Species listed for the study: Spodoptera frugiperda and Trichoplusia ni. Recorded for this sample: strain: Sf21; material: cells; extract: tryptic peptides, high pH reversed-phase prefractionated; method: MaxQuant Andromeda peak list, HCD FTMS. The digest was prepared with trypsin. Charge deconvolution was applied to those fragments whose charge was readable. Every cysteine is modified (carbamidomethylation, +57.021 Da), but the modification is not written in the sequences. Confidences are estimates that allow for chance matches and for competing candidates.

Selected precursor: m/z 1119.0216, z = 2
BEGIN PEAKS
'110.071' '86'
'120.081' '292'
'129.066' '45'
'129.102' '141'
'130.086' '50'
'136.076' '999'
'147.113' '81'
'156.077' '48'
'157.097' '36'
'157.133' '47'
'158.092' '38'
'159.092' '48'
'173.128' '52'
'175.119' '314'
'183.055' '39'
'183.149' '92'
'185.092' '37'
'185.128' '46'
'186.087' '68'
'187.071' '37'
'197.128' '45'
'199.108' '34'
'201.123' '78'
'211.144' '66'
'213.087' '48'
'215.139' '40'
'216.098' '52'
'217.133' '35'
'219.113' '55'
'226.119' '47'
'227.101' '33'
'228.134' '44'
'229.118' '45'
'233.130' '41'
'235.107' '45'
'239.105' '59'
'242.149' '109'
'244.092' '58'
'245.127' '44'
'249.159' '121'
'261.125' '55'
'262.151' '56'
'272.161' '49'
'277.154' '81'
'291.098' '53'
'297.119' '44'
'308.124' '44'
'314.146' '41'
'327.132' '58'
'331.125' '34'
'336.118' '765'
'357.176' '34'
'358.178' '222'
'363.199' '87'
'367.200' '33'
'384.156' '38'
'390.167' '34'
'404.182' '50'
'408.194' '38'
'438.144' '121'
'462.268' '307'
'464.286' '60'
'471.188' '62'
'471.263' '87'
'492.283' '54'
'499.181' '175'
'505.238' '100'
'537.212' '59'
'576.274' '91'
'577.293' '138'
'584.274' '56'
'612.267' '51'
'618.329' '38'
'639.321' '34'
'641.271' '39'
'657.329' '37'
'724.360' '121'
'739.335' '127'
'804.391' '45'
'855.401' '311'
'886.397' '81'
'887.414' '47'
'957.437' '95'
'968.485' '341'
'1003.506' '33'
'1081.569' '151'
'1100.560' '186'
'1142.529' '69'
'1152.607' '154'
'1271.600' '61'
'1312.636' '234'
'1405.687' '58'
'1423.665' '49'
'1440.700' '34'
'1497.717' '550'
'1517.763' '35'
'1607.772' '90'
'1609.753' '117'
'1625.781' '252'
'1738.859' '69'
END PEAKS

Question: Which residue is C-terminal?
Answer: R = arginine.

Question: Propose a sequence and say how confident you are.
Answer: DGYYIQGQCAIIMFDVTSR [confident]

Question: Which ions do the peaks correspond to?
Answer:
| m/z | ion |
|---|---|
| 120.081 | Imm-F |
| 136.076 | Imm-Y |
| 157.133 | int. AI-CO |
| 158.092 | y1-NH3 |
| 173.128 | int. VT-CO |
| 175.119 | y1 |
| 185.128 | int. AI |
| 186.087 | int. QG |
| 201.123 | int. VT |
| 242.149 | int. IQ |
| 245.127 | y2-NH3 |
| 249.159 | int. YI-CO |
| 262.151 | y2 |
| 277.154 | int. YI |
| 308.124 | a3 |
| 314.146 | int. QGQ |
| 327.132 | int. YY |
| 336.118 | b3 |
| 363.199 | y3 |
| 384.156 | int. GYY |
| 462.268 | y4 |
| 471.188 | a4 |
| 499.181 | b4 |
| 577.293 | y5 |
| 584.274 | a5 |
| 612.267 | b5 |
| 724.360 | y6 |
| 804.391 | y14-H2O 2+ |
| 855.401 | y7 |
| 968.485 | y8 |
| 1081.569 | y9 |
| 1152.607 | y10 |
| 1312.636 | y11 |
| 1423.665 | y12-NH3 |
| 1440.700 | y12 |
| 1497.717 | y13 |
| 1607.772 | y14-H2O |
| 1625.781 | y14 |
| 1738.859 | y15 |

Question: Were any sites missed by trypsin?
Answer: It has none.

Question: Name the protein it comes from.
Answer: GTP-binding nuclear protein (RAN, A0A0S2MU10, Spodoptera frugiperda), residues 74 to 92.

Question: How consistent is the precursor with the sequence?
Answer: m/z (calc) = 1119.0219; error = -0.3 ppm.

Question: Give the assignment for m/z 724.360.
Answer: The ion y6 accounts for m/z 724.360: the last 6 residues (FDVTSR), charge 1+.